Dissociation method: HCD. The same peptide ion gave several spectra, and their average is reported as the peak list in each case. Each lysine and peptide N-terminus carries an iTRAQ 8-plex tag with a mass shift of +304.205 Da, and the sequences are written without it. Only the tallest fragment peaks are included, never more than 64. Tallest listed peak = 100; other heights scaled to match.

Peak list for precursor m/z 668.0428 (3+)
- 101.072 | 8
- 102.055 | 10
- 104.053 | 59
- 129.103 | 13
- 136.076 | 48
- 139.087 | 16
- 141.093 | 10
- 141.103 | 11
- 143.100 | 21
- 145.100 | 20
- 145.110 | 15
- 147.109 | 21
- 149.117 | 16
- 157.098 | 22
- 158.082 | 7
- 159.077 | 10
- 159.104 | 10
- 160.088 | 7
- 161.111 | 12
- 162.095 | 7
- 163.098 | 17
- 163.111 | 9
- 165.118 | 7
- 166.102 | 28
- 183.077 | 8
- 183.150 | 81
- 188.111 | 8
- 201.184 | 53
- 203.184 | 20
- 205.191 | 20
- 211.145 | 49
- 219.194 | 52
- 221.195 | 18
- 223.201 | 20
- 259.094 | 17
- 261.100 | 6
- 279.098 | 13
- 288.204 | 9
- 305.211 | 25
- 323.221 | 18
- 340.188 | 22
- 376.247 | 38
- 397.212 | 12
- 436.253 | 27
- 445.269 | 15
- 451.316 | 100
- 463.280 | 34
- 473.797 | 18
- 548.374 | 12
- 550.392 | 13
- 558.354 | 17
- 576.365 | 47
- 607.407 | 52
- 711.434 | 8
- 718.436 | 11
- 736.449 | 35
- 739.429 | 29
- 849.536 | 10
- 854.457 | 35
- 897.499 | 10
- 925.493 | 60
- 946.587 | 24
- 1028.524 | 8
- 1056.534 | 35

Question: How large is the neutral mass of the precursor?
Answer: M = (m/z − 1.00728) × 3 = 2001.107 Da.

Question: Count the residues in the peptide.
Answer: The peptide is 13 residues long.

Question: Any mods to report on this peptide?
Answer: Yes. Reportable: deamidation on N5.

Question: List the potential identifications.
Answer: ASIYN(deam)AMPLEGVK (prob. 99%)

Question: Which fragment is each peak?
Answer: 451.32 -> y1, 550.39 -> y2, 607.41 -> y3, 736.45 -> y4, 849.54 -> y5, 946.59 -> y6, 473.80 -> y6++, 376.25 -> b1, 463.28 -> b2, 576.37 -> b3, 739.43 -> b4, 854.46 -> b5, 925.49 -> b6, 1056.53 -> b7, 718.44 -> y4-H2O, 445.27 -> b2-H2O, 558.35 -> b3-H2O, 548.37 -> a3, 711.43 -> a4, 897.50 -> a6, 1028.52 -> a7, 129.10 -> internal GV-CO, 157.10 -> internal GV, 183.15 -> internal PL-CO, 211.15 -> internal PL, 279.10 -> internal YN(deam), 340.19 -> internal PLE, 397.21 -> internal PLEG, 102.06 -> immonium E, 104.05 -> immonium M, 136.08 -> immonium Y, 305.21 -> intact tag

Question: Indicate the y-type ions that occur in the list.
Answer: y1, y2, y3, y4, y5 and y6.